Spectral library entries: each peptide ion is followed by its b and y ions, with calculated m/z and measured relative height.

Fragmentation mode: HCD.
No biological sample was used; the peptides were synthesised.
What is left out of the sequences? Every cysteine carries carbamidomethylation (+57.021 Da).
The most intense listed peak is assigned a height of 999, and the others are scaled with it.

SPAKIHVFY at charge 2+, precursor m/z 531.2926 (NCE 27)
- 182.081 / 230 = y1
- 185.092 / 280 = b2
- 256.129 / 110 = b3
- 283.142 / 30 = y4(2+)
- 317.687 / 180 = b6(2+)
- 329.150 / 999 = y2
- 367.221 / 789 = b7(2+)
- 384.224 / 70 = b4
- 428.218 / 50 = y3
- 439.250 / 70 = y7(2+)
- 440.756 / 949 = b8(2+)
- 487.777 / 569 = y8(2+)
- 497.308 / 120 = b5
- 565.277 / 110 = y4
- 634.367 / 470 = b6
- 678.361 / 80 = y5
- 733.436 / 889 = b7
- 806.456 / 140 = y6
- 877.493 / 300 = y7
- 880.504 / 70 = b8
- 974.546 / 30 = y8

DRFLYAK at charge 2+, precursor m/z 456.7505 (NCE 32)
- 147.113 / 769 = y1
- 218.150 / 440 = y2
- 272.135 / 110 = b2
- 348.179 / 10 = b5(2+)
- 381.213 / 120 = y3
- 399.237 / 320 = y6(2+)
- 419.204 / 170 = b3
- 494.297 / 30 = y4
- 532.288 / 839 = b4
- 641.366 / 60 = y5
- 695.351 / 999 = b5
- 766.388 / 619 = b6

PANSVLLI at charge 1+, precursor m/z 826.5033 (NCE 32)
- 169.097 / 180 = b2
- 283.140 / 999 = b3
- 370.172 / 230 = b4
- 469.241 / 200 = b5
- 582.325 / 270 = b6
- 695.409 / 140 = b7

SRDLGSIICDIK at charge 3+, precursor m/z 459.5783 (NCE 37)
- 147.113 / 430 = y1
- 244.140 / 70 = b2
- 260.197 / 659 = y2
- 324.673 / 40 = y5(2+)
- 359.167 / 340 = b3
- 375.224 / 200 = y3
- 472.251 / 140 = b4
- 529.273 / 390 = b5
- 535.254 / 799 = y4
- 616.305 / 999 = b6
- 648.339 / 659 = y5
- 729.389 / 270 = b7
- 761.423 / 40 = y6
- 842.473 / 20 = b8
- 848.455 / 10 = y7